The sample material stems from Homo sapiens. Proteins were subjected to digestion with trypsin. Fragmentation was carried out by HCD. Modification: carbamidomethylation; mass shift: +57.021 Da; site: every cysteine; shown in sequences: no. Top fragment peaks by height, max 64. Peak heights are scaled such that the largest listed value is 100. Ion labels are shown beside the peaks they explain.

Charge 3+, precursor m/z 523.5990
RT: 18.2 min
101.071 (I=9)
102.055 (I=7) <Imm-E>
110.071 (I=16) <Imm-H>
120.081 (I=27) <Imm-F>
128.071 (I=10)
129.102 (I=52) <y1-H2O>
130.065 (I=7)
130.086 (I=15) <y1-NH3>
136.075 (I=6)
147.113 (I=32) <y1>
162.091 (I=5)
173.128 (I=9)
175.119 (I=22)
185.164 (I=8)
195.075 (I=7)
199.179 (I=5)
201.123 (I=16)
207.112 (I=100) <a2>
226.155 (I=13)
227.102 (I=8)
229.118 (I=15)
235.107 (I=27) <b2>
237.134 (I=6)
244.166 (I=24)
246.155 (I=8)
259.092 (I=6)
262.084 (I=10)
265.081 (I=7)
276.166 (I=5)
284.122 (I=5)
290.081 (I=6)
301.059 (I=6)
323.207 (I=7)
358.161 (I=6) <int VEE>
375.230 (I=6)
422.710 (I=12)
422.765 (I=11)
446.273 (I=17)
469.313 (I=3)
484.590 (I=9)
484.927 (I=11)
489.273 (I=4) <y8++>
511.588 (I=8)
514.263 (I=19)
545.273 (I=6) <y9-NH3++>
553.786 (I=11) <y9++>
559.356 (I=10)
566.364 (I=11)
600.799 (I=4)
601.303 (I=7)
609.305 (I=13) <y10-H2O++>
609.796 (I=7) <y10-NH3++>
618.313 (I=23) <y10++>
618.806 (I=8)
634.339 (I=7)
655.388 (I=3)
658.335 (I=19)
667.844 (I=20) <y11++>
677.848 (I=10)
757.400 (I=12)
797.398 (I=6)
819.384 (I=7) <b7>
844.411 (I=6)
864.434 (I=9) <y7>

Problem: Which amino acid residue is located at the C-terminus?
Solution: Lysine (K).

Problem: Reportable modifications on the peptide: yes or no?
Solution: No reportable modification.

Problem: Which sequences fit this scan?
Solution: SFVEELNSHHNKK
Match confidence: 99%
Other contenders: none in contention

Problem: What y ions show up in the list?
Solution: y1, y7, y8, y9, y10 and y11.

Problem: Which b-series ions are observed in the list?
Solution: b2 and b7.